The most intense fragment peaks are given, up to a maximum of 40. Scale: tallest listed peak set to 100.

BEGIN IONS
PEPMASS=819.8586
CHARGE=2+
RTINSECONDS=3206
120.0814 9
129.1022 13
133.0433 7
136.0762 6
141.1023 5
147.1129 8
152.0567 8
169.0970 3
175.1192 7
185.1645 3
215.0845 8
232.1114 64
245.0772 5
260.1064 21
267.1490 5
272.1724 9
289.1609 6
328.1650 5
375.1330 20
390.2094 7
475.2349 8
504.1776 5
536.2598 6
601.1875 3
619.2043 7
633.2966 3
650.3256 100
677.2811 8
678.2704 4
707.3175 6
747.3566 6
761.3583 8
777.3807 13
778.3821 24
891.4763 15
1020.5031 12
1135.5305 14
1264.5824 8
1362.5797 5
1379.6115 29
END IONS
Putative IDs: {"C[+57.0215]VDEDELQPYTNR": "high, 99%"}
Mods: carbamidomethylation on C1
Monoisotopic mass: 1637.6992 Da
Precursor mass error: +2.1 ppm
Bonds covered: 10 of 12
Protein's organism: Homo sapiens
Measured neutral mass: 1637.703 Da
Order not shown by the fragments: C1-V2, P9-Y10
Labelled peaks: a1 at 133.04; imm(Y) at 136.08; y1 at 175.12; a2 at 232.11; internal DE at 245.08; b2 at 260.11; y2 at 289.16; b3 at 375.13; y3 at 390.21; b4 at 504.18; b5-18 at 601.19; b5 at 619.20; y5-17 at 633.30; y5 at 650.33; y6-17 at 761.36; y6 at 778.38; y7 at 891.48; y8 at 1020.50; y9 at 1135.53; y10 at 1264.58; y11-17 at 1362.58; y11 at 1379.61

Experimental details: The biological material was derived from Homo sapiens. Experimental condition: material: peripheral blood mononuclear cell nuclear extract; treatment: none (nuclear proteome); extract: nuclear extract, FASP digest; method: label-free, SAX fractionation; fraction: SAX pH 3. Which fragmentation method? HCD.